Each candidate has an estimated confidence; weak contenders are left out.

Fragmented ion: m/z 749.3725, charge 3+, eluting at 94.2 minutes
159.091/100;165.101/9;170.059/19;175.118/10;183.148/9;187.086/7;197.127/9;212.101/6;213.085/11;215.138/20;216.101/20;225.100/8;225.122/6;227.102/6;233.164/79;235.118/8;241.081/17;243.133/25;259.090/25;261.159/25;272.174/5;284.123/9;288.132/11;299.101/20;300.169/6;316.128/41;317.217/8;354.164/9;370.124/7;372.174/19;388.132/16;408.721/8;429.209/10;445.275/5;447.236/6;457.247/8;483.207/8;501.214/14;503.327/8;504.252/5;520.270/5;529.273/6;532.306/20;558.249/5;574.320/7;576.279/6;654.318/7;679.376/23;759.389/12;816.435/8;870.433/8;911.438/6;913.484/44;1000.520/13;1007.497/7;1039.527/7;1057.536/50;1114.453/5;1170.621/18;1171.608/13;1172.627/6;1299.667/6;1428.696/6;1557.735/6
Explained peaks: 159.091 imm. W | 215.138 internal-EL-CO | 225.122 internal-EL-H2O | 233.164 a2 | 235.118 internal-PH | 241.081 internal-EE-H2O | 243.133 internal-EL | 259.090 internal-EE | 261.159 b2 | 272.174 internal-LW-CO | 288.132 internal-WE-CO | 300.169 internal-LW | 316.128 internal-WE | 317.217 y3 | 354.164 internal-ELE-H2O | 370.124 internal-EEE-H2O | 372.174 internal-ELE | 388.132 internal-EEE | 408.721 y7++ | 429.209 internal-LWE | 445.275 y4 | 447.236 b3 | 457.247 y8++ | 501.214 internal-ELEE | 520.270 y10-H2O++ | 529.273 y10++ | 532.306 y5 | 558.249 internal-WELE | 576.279 b4 | 679.376 y6 | 816.435 y7 | 913.484 y8 | 1000.520 y9 | 1039.527 y10-H2O | 1057.536 y10 | 1170.621 y11 | 1299.667 y12 | 1428.696 y13 | 1557.735 y14
Potential peptides:
1. FLWELEEEIGSPHFSQGLK (high)
Mods: none; Formula: C105H152N24O31; Monoisotopic mass: 2245.1055 Da; Intensity explained: 75%; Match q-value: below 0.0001; Protein: Putative Peptidase M20 (NITMOv2_4593, A0A0K2GJ51); Protein positions: 146-164

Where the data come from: Origin (species): Nitrospira moscoviensis. Recorded for this sample: run type: fraction series; strain: M-1; genome: NZ_CP011801.1; material: cells; medium: NOB mineral salts medium with nitrite; setting: membrane bioreactor, steady state; extract: soluble protein fraction, high pH reversed-phase fractionated; fraction: high pH fraction 6. Digestion: trypsin. Instrument | Q Exactive.